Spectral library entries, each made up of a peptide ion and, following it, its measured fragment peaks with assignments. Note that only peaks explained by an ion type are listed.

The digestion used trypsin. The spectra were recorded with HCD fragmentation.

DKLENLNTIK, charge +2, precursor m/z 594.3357
129.10 ... 1000 <y1-H2O> / 130.09 ... 255 <y1-NH3> /
147.11 ... 366 <y1> / 226.12 ... 339 <b2-H2O> /
244.13 ... 201 <b2> / 339.20 ... 130 <b3-H2O> /
588.37 ... 80 <y5> / 702.41 ... 164 <y6> /
831.46 ... 394 <y7> / 944.55 ... 379 <y8>
ID confidence: 99%

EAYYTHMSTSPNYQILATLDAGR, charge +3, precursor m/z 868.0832
199.18 ... 357 <internal IL-CO> / 201.09 ... 165 <b2> /
212.10 ... 274 <internal PN> / 227.18 ... 260 <internal IL> /
292.13 ... 98 <internal YQ> / 298.21 ... 206 <internal ILA> /
303.18 ... 410 <y3> / 375.17 ... 159 <internal PNY> /
418.20 ... 128 <y4> / 503.22 ... 199 <internal PNYQ> /
531.28 ... 200 <y5> / 632.34 ... 459 <y6> /
691.79 ... 107 <b12++> / 703.38 ... 856 <y7> /
765.33 ... 137 <b6> / 773.32 ... 135 <b13++> /
816.46 ... 1000 <y8> / 893.89 ... 122 <b15++> /
896.36 ... 142 <b7> / 929.55 ... 588 <y9> /
1057.59 ... 149 <y10> / 1066.43 ... 100 <b9-H2O> /
1153.46 ... 336 <b10-H2O> / 1171.49 ... 158 <b10> /
1220.65 ... 107 <y11> / 1382.58 ... 154 <b12>
ID confidence: 99%

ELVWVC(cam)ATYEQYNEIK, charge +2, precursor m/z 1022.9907
159.09 ... 641 <immonium W> / 215.14 ... 448 <a2> /
225.12 ... 188 <b2-H2O> / 243.13 ... 806 <b2> /
244.09 ... 101 <internal NE> / 258.16 ... 333 <internal VW-CO> /
265.12 ... 115 <internal TY> / 286.16 ... 379 <internal VW> /
324.19 ... 116 <b3-H2O> / 342.20 ... 574 <b3> /
446.19 ... 74 <internal WVC(cam)> / 500.28 ... 80 <a4> /
503.28 ... 161 <y4> / 510.27 ... 118 <b4-H2O> /
528.29 ... 323 <b4> / 627.35 ... 90 <b5> /
666.35 ... 148 <y5> / 777.37 ... 81 <y6-NH3> /
794.41 ... 220 <y6> / 923.45 ... 230 <y7> /
1086.50 ... 328 <y8> / 1187.56 ... 415 <y9> /
1258.60 ... 443 <y10> / 1400.63 ... 120 <y11-H2O> /
1401.61 ... 132 <y11-NH3> / 1418.63 ... 1000 <y11> /
1517.70 ... 514 <y12>
ID confidence: 99%